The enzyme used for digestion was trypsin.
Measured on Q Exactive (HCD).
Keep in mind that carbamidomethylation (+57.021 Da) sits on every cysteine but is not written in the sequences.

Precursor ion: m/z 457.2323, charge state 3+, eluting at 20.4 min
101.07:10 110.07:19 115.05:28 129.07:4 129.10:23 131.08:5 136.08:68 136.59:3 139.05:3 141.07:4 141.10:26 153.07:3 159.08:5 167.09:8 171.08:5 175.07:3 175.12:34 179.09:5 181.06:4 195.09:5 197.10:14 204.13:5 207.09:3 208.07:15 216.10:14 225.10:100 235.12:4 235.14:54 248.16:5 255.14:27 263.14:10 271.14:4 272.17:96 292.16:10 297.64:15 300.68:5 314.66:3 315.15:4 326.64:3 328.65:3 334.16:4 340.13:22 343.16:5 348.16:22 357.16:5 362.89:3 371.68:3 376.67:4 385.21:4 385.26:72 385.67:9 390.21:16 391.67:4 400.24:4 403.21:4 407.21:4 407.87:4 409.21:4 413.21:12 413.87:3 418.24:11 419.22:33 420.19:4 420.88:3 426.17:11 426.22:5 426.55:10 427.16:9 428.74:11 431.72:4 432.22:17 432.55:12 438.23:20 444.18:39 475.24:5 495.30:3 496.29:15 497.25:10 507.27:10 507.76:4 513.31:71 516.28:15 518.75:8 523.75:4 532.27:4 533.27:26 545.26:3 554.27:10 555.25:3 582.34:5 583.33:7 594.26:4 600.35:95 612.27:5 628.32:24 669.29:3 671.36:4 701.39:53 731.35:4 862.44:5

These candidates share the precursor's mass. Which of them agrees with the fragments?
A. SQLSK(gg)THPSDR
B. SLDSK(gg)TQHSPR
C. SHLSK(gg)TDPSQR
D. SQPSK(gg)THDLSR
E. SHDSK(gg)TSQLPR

The answer is E.

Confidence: firm, 99%
Ion assignments: imm. Q 101.07, imm. H 110.07, y2 2+ 136.59, y1 175.12, a2 197.10, b2-H2O 207.09, int(SQ) 216.10, b2 225.10, y2-NH3 255.14, y2 272.17, y5-NH3 2+ 292.16, y5 2+ 300.68, b3 340.13, b6-H2O 2+ 376.67, y3 385.26, b6 2+ 385.67, b7-H2O 2+ 420.19, b4 427.16, y4-H2O 495.30, y8-NH3 2+ 507.27, y4 513.31, y5-H2O 582.34, y5 600.35, b5 669.29, y6 701.39